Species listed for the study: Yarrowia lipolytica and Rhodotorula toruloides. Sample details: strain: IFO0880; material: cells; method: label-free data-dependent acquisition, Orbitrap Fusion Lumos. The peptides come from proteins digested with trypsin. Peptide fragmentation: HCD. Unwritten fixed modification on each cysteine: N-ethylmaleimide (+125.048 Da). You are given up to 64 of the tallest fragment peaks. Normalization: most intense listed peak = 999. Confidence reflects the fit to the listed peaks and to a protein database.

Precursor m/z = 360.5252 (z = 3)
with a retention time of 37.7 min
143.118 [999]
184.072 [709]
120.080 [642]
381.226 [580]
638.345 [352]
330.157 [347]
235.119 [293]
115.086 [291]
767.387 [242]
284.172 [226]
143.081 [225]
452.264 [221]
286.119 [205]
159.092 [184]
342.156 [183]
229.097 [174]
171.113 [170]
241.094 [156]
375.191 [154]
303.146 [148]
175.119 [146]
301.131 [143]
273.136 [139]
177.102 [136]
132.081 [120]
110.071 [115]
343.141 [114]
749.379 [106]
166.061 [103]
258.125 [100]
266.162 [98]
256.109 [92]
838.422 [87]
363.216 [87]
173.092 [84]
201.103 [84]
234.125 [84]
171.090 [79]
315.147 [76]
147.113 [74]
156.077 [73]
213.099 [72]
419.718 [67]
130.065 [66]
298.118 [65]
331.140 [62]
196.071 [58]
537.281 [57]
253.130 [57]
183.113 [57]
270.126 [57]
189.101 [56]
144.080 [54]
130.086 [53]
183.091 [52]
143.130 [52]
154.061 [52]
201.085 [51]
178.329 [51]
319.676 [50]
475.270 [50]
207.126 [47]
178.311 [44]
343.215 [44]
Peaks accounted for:
- 143.118: a2+
- 381.226: y3+
- 638.345: y5+
- 767.387: y6+
- 284.172: y2+
- 452.264: y4+
- 159.092: imm W
- 171.113: b2+
- 375.191: y6-H2O++
- 110.071: imm H
- 749.379: y6-H2O+
- 266.162: y2-H2O+
- 838.422: y7+
- 363.216: y3-H2O+
- 147.113: y1+
- 419.718: y7++
- 130.086: y1-NH3+
- 319.676: y5++
Peptide: GLAAEWAPHK 99%
Chemical formula: C50H74N14O13
Calculated mass: 1078.5560 Da
Precursor error: -2.0 ppm
Share of listed intensity explained: 39%
Bonds covered: 8 of 9
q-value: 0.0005
Measured neutral mass: 1078.554 Da